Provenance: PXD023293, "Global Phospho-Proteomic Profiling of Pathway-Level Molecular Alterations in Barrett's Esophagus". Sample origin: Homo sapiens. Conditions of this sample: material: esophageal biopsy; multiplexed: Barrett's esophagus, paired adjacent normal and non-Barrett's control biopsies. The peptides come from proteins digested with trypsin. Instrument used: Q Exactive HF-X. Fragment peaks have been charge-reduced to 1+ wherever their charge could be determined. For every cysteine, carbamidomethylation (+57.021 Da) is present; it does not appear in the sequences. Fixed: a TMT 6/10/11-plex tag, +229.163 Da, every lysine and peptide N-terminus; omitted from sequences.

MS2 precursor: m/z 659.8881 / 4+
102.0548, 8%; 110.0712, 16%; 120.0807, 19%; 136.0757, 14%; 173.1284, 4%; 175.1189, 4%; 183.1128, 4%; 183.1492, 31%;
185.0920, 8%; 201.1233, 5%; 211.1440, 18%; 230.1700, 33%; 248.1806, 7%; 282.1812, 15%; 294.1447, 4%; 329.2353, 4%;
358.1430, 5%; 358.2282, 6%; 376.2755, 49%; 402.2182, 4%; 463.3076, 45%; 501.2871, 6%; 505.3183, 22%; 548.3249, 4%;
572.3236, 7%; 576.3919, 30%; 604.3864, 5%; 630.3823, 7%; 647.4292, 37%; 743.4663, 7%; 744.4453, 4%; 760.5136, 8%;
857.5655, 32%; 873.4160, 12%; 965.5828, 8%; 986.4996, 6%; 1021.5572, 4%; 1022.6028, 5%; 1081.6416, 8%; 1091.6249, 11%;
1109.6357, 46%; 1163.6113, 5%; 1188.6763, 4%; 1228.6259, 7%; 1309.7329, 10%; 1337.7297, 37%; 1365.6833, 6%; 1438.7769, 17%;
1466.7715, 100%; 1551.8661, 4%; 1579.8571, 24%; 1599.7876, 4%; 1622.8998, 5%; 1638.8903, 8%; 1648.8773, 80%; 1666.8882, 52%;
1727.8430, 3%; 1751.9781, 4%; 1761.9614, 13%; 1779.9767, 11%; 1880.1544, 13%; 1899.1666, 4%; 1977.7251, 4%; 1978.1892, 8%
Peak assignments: y_1 (376.2755); y_2 (463.3076); y_3 (576.3919); y_4 (647.4292); y_5 (760.5136); y_6 (857.5655); b_1 (358.2282); b_4 (965.5828); b_5 (1022.6028); b_6 (1109.6357); b_8 (1337.7297); b_9 (1466.7715); b_10 (1579.8571); b_11 (1666.8882); b_12 (1779.9767); b_6-18 (1091.6249); b_7-18 (1188.6763); b_11-18 (1648.8773); b_12-18 (1761.9614); a_6 (1081.6416); a_8 (1309.7329); a_9 (1438.7769); a_10 (1551.8661); a_11 (1638.8903); a_12 (1751.9781); int(IS-28) (173.1284); int(IS-18) (183.1128); int(LP-28) (183.1492); int(SP) (185.0920); int(IS) (201.1233); int(LP) (211.1440); int(PIA) (282.1812); int(PME) (358.1430); Imm-E (102.0548); Imm-Y (136.0757); tag ion (230.1700)
Possible sequences:
1) QSYKGSPMEISLPIALSK (0.99)
Modifications: only the fixed ones | Monoisotopic mass: 2635.5227 Da | Mass error: +0.2 ppm | Intensity explained: 80% | Bond coverage: 14 of 17 | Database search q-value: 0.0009 | Measured neutral mass: 2635.523 Da